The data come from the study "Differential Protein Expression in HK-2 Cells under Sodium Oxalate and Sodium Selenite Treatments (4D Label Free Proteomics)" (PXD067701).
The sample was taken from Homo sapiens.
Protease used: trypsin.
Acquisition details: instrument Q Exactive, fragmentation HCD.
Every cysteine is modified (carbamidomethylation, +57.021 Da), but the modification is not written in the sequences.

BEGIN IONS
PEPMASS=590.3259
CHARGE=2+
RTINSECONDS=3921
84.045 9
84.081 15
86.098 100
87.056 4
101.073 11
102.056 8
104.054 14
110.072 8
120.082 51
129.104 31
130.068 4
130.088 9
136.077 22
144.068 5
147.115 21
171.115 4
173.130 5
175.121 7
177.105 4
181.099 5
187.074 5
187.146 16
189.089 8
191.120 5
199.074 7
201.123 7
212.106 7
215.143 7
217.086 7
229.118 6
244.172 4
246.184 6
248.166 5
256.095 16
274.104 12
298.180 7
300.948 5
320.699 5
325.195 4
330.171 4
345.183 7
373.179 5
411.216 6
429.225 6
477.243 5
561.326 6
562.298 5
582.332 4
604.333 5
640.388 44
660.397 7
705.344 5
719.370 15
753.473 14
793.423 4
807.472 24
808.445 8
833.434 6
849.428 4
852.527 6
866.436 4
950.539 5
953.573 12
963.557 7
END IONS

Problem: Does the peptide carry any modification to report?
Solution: No, there is none to report.

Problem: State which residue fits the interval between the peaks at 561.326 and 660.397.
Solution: It works out to 99.071, which fits valine (V) (residue mass 99.068).

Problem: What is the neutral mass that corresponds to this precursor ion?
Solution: Computed: 1178.637 Da. Method: (m/z − 1.00728) × 2.

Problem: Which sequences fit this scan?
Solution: DTGVFVSDIVK
ID confidence: very strong, 99%

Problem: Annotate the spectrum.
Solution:
84.08: immonium K-NH3
86.10: immonium L/I
120.08: immonium F
129.10: y1-H2O
130.09: y1-NH3
147.12: y1
189.09: a2
199.07: b2-H2O
217.09: b2
246.18: y2
256.10: b3-H2O
274.10: b3
345.18: a4
373.18: b4
561.33: y5
660.40: y6
807.47: y7
963.56: y9